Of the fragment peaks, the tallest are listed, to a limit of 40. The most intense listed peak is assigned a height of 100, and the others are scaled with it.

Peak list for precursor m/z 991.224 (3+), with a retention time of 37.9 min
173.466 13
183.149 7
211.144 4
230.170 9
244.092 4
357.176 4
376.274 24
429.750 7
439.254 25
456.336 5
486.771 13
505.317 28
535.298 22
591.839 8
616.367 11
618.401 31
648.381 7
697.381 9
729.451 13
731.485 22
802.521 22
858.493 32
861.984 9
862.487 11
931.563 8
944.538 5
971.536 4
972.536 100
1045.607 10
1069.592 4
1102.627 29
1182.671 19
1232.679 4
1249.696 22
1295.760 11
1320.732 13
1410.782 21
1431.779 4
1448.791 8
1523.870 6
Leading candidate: [TMT6plex]-LLC[Carbamidomethyl]LENPLLDIQAFGNEALLEK[TMT6plex]
ID confidence: 99%
Modifications: a TMT 6/10/11-plex tag on the N-terminus, carbamidomethylation on C3 and a TMT 6/10/11-plex tag on K22
Intensity explained: 82%
Cleavages seen: 20 of 21
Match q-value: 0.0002
Protein: Adenosine kinase (CTHT_0023100, G0S4P9)
Species: Chaetomium thermophilum
Measured neutral mass: 2970.650 Da
Order taken from the database: L1-L2
Fragment assignments: y1 = 376.274; y2 = 505.317; y3 = 618.401; y4 = 731.485; y5 = 802.521; y6 = 931.563; y7 = 1045.607; y8 = 1102.627; y9 = 1249.696; y10 = 1320.732; y11 = 1448.791; b2 = 456.336; b3 = 616.367; b4 = 729.451; b5 = 858.493; b6 = 972.536; b7 = 1069.592; b8 = 1182.671; b9 = 1295.760; b10 = 1410.782; b11 = 1523.870; y9-NH3 = 1232.679; a6 = 944.538; internal PL-CO = 183.149; internal PL = 211.144; internal EN = 244.092; internal LEN = 357.176; internal PLLD = 439.254; whole tag = 230.170

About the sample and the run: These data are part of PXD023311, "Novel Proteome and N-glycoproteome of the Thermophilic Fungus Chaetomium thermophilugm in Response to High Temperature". The sample analysed here came from Thermochaetoides thermophila. Sample conditions: strain: CGMCC 3.17990; material: mycelium; medium: CCM medium; time: 3 days growth; temperature: 30, 50 and 55 °C mixed in one TMT set; fraction: 9. The digest was prepared with trypsin. MS2 spectra: HCD, acquired on Q Exactive Plus.